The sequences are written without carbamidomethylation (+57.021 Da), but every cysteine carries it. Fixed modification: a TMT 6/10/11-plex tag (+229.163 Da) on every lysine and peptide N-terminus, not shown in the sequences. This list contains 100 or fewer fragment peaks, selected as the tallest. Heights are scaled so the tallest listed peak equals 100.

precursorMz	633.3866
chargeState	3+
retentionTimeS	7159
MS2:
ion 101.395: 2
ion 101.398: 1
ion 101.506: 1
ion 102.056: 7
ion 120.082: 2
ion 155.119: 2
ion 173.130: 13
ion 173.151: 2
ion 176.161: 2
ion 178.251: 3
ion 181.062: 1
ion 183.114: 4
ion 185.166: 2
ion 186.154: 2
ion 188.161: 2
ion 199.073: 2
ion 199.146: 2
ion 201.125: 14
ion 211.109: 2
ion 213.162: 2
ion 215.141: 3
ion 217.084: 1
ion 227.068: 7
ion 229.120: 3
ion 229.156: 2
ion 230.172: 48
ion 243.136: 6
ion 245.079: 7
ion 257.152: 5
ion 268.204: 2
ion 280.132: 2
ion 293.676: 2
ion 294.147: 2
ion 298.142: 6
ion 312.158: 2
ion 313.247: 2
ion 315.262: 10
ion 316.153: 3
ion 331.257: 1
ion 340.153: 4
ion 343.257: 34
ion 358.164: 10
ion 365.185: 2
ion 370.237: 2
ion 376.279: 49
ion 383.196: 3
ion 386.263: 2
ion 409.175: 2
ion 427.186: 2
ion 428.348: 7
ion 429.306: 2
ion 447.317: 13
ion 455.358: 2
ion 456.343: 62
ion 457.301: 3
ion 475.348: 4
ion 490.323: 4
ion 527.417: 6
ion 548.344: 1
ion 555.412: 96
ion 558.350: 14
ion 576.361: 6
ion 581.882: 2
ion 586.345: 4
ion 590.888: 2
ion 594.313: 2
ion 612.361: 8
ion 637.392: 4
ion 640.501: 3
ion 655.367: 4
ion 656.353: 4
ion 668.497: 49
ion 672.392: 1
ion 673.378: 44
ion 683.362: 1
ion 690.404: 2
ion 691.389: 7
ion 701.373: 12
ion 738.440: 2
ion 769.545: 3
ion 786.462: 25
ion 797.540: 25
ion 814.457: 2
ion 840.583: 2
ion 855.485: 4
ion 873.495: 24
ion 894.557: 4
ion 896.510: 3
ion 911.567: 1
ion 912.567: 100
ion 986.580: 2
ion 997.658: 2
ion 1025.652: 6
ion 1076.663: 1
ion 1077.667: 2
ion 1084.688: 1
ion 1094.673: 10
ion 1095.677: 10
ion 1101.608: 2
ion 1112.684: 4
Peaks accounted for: y1+ +K = 376.28 | y2+ +A = 447.32 | y3+ +E = 576.36 | y4+ +N(-17.03) = 673.38 | y5+ +L = 786.46 | y6+ +S = 873.50 | y7+ +L = 986.58 | y8+ +D = 1101.61 | b1+ +L = 343.26 | b2+ +I = 456.34 | b3+ +V = 555.41 | b4+ +L = 668.50 | b5+ +E = 797.54 | b6+ +D = 912.57 | b7+ +L = 1025.65 | b8+ +S = 1112.68 | y2-H2O+ = 429.31 | y3-H2O+ = 558.35 | y4-H2O+ = 655.37 | y4-NH3+ = 656.35 | y6-H2O+ = 855.49 | b6-H2O+ = 894.56 | b8-H2O+ = 1094.67 | a1+ = 315.26 | a2+ = 428.35 | a3+ = 527.42 | a4+ = 640.50 | a5+ = 769.55 | a7+ = 997.66 | a8+ = 1084.69 | internal-LS-CO = 173.13 | internal-LN(-17.03)-CO = 183.11 | internal-IV-CO = 185.17 | internal-N(-17.03)E-CO = 199.07 | internal-LS = 201.13 | internal-LN(-17.03) = 211.11 | internal-IV = 213.16 | internal-LE-CO = 215.14 | internal-ED-CO = 217.08 | internal-N(-17.03)E = 227.07 | internal-DL = 229.12 | internal-LE = 243.14 | internal-ED = 245.08 | internal-SLN(-17.03)-H2O = 280.13 | internal-SLN(-17.03) = 298.14 | internal-DLS = 316.15 | internal-LN(-17.03)E = 340.15 | internal-LED = 358.16 | internal-SLN(-17.03)E = 427.19 | imm E = 102.06 | intact tag = 230.17 | b8-H2O+ 13C = 1095.68
Putative peptide: LIVLEDLSLN(-17.03)EAK
Match confidence: 75%
Other possibilities: none in contention
Observed mass: 1897.138 Da

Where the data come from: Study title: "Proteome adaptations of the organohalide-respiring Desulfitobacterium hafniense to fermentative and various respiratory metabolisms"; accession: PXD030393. In terms of species, the sample is from Desulfitobacterium hafniense DCB-2. Sample details: strain: DCB-2; material: cells; extract: OFF-Gel peptide fraction; fraction: 01. Protease for the digest: trypsin. The fragmentation method was HCD, and the measurements were made on Orbitrap Fusion Lumos.